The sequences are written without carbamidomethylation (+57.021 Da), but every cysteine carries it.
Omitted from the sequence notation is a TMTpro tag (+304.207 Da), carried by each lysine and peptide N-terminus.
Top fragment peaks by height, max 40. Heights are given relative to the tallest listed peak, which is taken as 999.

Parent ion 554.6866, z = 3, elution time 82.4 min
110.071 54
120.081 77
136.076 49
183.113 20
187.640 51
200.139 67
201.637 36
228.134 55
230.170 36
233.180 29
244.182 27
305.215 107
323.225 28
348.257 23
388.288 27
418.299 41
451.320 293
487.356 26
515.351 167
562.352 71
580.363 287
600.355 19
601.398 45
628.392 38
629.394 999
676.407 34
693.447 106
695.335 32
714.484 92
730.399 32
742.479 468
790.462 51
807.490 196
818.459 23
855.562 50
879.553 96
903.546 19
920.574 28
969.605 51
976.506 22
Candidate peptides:
1. PINIINLEK (confidence 99%)
Mods: only the fixed ones; Chemical formula: C64[13C]14H134N14[15N]4O20; Protein match: Exostosin-like 2 (Extl2, F7F8T0); Residues the ladder does not order: P1-I2
Peak identities:
110.071 54 unassigned
120.081 77 unassigned
136.076 49 unassigned
183.113 20 unassigned
187.640 51 unassigned
200.139 67 int(IN-28)
201.637 36 unassigned
228.134 55 int(IN)
230.170 36 unassigned
233.180 29 unassigned
244.182 27 unassigned
305.215 107 tag ion
323.225 28 unassigned
348.257 23 unassigned
388.288 27 unassigned
418.299 41 unassigned
451.320 293 y1
487.356 26 a2
515.351 167 b2
562.352 71 y2-18
580.363 287 y2
600.355 19 unassigned
601.398 45 a3
628.392 38 unassigned
629.394 999 b3
676.407 34 unassigned
693.447 106 y3
695.335 32 unassigned
714.484 92 a4
730.399 32 unassigned
742.479 468 b4
790.462 51 y4-17
807.490 196 y4
818.459 23 unassigned
855.562 50 b5
879.553 96 unassigned
903.546 19 y5-17
920.574 28 y5
969.605 51 b6
976.506 22 unassigned

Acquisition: Species: Rattus norvegicus. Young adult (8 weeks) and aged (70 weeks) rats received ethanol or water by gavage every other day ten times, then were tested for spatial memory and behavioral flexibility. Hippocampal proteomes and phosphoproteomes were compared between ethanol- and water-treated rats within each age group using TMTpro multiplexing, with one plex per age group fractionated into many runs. Sample conditions: material: hippocampus; time: aged (70 weeks old at start); tmt mix: ethanol gavage and water gavage rats; fraction: 5. enzyme=trypsin. Data acquired on Q Exactive HF.